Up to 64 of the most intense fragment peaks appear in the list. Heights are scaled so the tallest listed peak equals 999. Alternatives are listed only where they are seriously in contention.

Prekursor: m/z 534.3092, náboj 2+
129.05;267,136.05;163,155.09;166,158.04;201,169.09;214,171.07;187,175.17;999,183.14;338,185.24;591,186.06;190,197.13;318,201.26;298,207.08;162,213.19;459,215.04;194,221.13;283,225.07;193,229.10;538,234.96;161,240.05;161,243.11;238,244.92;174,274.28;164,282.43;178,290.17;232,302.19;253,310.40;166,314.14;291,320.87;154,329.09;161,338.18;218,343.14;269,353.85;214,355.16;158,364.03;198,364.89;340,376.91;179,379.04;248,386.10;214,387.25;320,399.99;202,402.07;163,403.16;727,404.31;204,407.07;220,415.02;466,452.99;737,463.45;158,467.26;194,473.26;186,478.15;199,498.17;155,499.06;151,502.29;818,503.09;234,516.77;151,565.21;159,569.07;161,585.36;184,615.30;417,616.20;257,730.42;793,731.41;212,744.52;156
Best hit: [-18.0106]-EIIDLVLDR [near certain]
Precursor error: +1.5 ppm
Explained intensity: 32%
Backbone bonds with an ion: 7 of 8
Fragment annotation:
158.04,y1-NH3
175.17,y1
197.13,a2
207.08,b2-H2O
225.07,b2
290.17,y2
338.18,b3
403.16,y3
404.31,y3 isotope
502.29,y4
503.09,y4 isotope
615.30,y5
730.42,y6
731.41,y6 isotope

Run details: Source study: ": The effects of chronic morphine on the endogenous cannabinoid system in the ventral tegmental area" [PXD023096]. Taxon: Rattus norvegicus. Recorded for this sample: strain: Sprague Dawley; material: ventral tegmental area tissue; extract: RIPA lysate, SDS-PAGE in-gel trypsin digest. The mass spectrometer used for acquisition was Orbitrap Fusion Lumos. Fragments were measured at unit resolution, so match them within 0.5 m/z.